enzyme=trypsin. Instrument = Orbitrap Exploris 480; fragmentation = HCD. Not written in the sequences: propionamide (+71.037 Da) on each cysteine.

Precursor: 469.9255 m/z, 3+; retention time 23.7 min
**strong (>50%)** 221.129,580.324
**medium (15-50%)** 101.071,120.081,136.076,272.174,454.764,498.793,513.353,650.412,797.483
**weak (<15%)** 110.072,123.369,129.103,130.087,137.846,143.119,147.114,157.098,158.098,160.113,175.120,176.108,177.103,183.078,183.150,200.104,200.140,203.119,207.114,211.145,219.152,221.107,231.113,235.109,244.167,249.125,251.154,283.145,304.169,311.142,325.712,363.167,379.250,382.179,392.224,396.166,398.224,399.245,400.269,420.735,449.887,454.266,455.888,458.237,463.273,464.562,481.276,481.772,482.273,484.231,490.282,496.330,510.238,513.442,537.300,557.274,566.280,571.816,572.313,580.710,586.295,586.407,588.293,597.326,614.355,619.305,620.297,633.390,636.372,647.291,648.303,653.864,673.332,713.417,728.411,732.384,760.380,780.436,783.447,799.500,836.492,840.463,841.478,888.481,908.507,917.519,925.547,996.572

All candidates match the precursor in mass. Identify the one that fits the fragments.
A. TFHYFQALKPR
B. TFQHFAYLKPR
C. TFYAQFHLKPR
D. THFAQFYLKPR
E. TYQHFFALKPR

C fits best.

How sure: 99%
Fragment matches: a2 at 221.13; y9++ at 580.32; y8++ at 498.79; F immonium at 120.08; y5 at 650.41; y6 at 797.48; y4 at 513.35; Y immonium at 136.08; Q immonium at 101.07; y2 at 272.17; y7-NH3++ at 454.76; y3 at 400.27; b2 at 249.13; internal-YA-CO at 207.11; y7 at 925.55; y10++ at 653.86; internal-YAQ at 363.17; y7++ at 463.27; y5++ at 325.71; y6++ at 399.25; y1 at 175.12; internal-FY-CO at 283.15; internal-YA at 235.11; internal-AQ at 200.10; H immonium at 110.07; y8 at 996.57; y9-NH3++ iso1 at 572.31; y9-NH3++ at 571.82; internal-FYAQ at 510.24; internal-FY at 311.14; y7-NH3 at 908.51; internal-AQFH at 484.23; internal-FHL at 398.22; y8-NH3++ at 490.28; internal-FYA at 382.18; internal-HLK at 379.25; y5-NH3 at 633.39; internal-HL at 251.15; y4-NH3 at 496.33; b2-H2O at 231.11